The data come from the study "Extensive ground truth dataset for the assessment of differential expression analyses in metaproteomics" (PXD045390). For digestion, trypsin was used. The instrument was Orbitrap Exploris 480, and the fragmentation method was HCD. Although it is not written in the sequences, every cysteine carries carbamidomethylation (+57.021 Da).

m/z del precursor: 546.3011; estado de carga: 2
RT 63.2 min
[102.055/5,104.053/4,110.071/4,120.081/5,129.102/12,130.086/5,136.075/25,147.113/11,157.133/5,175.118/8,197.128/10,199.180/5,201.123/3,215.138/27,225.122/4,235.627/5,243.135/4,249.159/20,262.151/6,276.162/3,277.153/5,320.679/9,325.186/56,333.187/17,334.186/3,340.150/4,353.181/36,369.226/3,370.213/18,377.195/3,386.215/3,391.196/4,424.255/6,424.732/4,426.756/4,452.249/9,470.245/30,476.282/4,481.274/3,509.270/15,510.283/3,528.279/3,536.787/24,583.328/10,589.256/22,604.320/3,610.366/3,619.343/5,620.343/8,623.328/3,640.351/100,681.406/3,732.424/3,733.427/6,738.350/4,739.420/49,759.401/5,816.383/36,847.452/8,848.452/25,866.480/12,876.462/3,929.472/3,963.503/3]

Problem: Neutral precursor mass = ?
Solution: Evaluating 2 × (m/z − 1.00728) gives 1090.588 Da.

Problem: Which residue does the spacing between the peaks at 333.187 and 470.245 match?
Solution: The gap is 137.058, which matches histidine (H), residue mass 137.059.

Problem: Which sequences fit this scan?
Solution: [Gln->pyro-Glu]-QGAIVGLHGTR
Match probability: 0.99

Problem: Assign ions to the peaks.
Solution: 110.071: H immonium, 175.118: y1, 320.679: y6++, 325.186: a4, 333.187: y3, 353.181: b4, 370.213: y7++, 424.255: a5, 426.756: y8++, 452.249: b5, 470.245: y4, 481.274: a6, 509.270: b6, 583.328: y5, 623.328: y6-NH3, 640.351: y6, 739.420: y7
Likely interfering peptide: YLGGIPDDSR (2+), giving 262.151: y2, 277.153: b2, 391.196: b4, 589.256: y5, 816.383: y8, 929.472: y9